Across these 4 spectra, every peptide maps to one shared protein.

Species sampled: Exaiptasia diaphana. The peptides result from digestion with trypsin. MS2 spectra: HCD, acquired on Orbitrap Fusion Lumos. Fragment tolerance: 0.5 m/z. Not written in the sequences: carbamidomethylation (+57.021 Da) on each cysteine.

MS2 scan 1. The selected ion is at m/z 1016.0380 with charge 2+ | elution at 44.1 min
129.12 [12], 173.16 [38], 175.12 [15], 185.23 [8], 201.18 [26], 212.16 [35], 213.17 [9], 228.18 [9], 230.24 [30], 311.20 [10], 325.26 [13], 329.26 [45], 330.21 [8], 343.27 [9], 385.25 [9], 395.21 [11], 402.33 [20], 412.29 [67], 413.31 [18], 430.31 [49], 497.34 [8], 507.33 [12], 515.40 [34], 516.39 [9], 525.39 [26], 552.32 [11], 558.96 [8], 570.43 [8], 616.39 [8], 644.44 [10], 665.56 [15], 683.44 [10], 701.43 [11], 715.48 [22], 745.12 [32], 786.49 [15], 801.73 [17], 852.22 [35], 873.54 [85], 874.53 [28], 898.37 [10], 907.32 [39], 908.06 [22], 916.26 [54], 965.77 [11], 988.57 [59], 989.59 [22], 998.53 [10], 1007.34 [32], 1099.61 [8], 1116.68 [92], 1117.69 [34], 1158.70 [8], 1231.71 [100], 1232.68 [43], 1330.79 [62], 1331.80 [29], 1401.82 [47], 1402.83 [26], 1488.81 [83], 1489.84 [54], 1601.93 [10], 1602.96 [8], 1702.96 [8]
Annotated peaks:
175.12  y1
402.33  y4
515.40  y5
644.44  y6
715.48  y7
786.49  y8
873.54  y9
988.57  y10
1116.68  y11
558.96  y11(2+)
1231.71  y12
616.39  y12(2+)
1330.79  y13
1401.82  y14
1488.81  y15
745.12  y15(2+)
1601.93  y16
801.73  y16(2+)
1702.96  y17
852.22  y17(2+)
916.26  y18(2+)
965.77  y19(2+)
201.18  b2
329.26  b3
430.31  b4
701.43  b7
1158.70  b11
385.25  y4-NH3
497.34  y5-H2O
1099.61  y11-NH3
311.20  b3-H2O
412.29  b4-H2O
525.39  b5-H2O
683.44  b7-H2O
173.16  a2
1007.34  parent-H2O(2+)
516.39  y5+i
874.53  y9+i
989.59  y10+i
1117.69  y11+i
1232.68  y12+i
1331.80  y13+i
1402.83  y14+i
1489.84  y15+i
1602.96  y16+i
Call: TVQTISAVDKDSAAELGGLR
Confidence: 0.99
Next best: none close

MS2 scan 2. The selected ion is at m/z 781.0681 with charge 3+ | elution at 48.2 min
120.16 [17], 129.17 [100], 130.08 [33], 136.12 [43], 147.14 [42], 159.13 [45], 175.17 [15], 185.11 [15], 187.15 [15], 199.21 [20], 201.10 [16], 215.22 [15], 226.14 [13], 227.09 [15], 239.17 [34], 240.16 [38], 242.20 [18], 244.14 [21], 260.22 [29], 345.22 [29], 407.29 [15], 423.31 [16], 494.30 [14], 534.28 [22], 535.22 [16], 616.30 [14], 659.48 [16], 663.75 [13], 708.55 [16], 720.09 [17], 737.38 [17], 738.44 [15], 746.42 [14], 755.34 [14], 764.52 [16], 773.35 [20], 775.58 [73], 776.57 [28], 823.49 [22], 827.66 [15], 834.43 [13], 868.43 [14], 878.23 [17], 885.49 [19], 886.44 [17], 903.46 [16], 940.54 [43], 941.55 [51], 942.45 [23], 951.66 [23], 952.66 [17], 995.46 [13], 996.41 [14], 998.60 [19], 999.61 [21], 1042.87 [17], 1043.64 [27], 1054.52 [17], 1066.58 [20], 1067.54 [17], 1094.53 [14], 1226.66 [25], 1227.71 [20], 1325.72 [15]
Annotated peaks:
147.14  y1
260.22  y2
423.31  y3
494.30  y4
708.55  y6
823.49  y7
951.66  y8
1066.58  y9
1226.66  y10
1325.72  y11
720.09  y12(2+)
345.22  b6(2+)
903.46  b8
242.20  y2-H2O
239.17  b2-H2O
240.16  b2-NH3
773.35  b7-NH3
885.49  b8-H2O
998.60  b9-H2O
129.17  y1-H2O or b2(2+)
999.61  y17(2+) or b9-NH3
136.12  imm. Y
952.66  y8+i
1227.71  y10+i
Call: QKSDETTLLVCDKDTLAYLK
Confidence: 0.99
Next best: none close

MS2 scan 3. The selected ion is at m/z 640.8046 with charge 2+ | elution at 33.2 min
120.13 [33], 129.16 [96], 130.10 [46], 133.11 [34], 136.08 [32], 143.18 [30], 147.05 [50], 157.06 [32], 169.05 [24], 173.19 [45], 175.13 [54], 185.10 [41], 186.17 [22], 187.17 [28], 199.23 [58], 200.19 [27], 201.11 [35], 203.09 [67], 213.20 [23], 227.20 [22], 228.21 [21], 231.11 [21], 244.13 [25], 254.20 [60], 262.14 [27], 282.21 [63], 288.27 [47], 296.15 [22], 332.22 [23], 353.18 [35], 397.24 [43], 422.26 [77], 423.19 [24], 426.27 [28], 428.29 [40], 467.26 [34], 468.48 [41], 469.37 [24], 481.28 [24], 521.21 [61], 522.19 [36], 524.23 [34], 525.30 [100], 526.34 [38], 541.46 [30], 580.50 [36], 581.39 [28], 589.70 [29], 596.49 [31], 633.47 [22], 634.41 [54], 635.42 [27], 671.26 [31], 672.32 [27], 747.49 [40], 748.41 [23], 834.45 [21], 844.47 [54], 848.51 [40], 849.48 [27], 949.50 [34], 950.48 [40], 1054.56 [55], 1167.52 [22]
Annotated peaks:
147.05  y1
262.14  y2
422.26  y3
521.21  y4
634.41  y5
747.49  y6
848.51  y7
949.50  y8
203.09  b2
332.22  b3
129.16  y1-H2O
244.13  y2-H2O
185.10  b2-H2O
175.13  a2
423.19  y3+i
635.42  y5+i
748.41  y6+i
849.48  y7+i
Call: SDETTLLVCDK
Confidence: 0.99
Next best: none close

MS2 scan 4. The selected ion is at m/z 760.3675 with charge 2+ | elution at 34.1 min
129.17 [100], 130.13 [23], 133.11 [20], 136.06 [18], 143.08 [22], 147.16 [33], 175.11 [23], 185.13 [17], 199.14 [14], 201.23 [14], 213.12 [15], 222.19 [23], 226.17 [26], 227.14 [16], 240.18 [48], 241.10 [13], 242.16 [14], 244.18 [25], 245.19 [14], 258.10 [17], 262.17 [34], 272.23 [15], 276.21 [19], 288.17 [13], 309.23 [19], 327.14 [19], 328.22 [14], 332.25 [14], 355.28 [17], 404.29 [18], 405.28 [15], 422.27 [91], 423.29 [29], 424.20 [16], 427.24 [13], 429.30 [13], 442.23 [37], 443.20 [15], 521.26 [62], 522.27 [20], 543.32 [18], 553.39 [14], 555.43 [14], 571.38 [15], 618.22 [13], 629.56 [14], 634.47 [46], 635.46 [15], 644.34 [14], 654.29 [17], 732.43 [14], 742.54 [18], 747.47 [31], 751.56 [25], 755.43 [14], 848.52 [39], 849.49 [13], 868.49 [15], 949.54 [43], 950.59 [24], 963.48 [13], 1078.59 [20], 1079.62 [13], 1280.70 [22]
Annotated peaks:
147.16  y1
262.17  y2
422.27  y3
521.26  y4
634.47  y5
747.47  y6
848.52  y7
949.54  y8
1078.59  y9
1280.70  y11
240.18  b2
327.14  b3
442.23  b4
571.38  b5
129.17  y1-H2O
244.18  y2-H2O
222.19  b2-H2O
309.23  b3-H2O
654.29  b6-H2O
755.43  b7-H2O
868.49  b8-H2O
543.32  a5
644.34  a6
751.56  parent-H2O(2+)
423.29  y3+i
443.20  b4+i
522.27  y4+i
635.46  y5+i
849.49  y7+i
950.59  y8+i
1079.62  y9+i
Call: (pyro)-QKSDETTLLVCDK
Confidence: 0.99
Next best: none close

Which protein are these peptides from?
PDZ domain-containing protein (A0A913X7D8).

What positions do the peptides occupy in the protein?
TVQTISAVDKDSAAELGGLR (53-72), QKSDETTLLVCDK (99-111), QKSDETTLLVCDKDTLAYLK (99-118), SDETTLLVCDK (101-111).

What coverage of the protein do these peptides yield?
covered=40; length=285 residues; coverage=14%